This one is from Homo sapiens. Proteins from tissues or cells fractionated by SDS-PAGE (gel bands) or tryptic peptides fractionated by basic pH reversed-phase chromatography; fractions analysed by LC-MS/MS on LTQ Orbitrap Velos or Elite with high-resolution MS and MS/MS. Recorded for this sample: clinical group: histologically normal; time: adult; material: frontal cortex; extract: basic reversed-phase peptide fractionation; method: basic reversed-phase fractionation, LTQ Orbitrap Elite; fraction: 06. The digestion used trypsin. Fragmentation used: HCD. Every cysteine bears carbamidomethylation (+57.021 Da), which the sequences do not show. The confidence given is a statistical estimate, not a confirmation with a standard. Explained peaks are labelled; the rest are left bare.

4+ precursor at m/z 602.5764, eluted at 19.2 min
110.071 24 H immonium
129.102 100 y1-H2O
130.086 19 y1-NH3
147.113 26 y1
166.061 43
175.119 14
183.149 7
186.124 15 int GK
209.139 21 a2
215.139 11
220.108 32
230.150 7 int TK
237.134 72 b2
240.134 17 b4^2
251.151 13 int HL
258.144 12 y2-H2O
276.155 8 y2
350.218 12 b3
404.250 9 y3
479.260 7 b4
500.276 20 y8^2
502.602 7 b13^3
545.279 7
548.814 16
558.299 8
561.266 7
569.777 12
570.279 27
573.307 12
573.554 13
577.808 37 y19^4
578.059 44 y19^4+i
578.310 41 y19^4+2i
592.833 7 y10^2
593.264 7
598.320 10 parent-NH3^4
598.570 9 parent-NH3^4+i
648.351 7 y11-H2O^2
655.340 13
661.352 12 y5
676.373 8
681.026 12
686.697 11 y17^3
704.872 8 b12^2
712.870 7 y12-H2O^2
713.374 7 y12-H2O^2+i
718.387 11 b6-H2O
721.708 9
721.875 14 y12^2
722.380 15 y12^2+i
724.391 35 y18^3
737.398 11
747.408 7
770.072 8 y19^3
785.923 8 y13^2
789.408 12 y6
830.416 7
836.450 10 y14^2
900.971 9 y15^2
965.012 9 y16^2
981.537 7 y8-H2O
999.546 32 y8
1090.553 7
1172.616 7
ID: VHLEKETKEEGKPLQQEKEK (99%)
Modified residues: none | Molecular formula: C104H175N29O36 | Calculated monoisotopic mass: 2406.2755 Da | Source protein: Neurofilament medium polypeptide (NEFM, P07197) | Residues: 755-774 | Organism: Homo sapiens | Stretches of unproven order: G11-K12, Q16-E17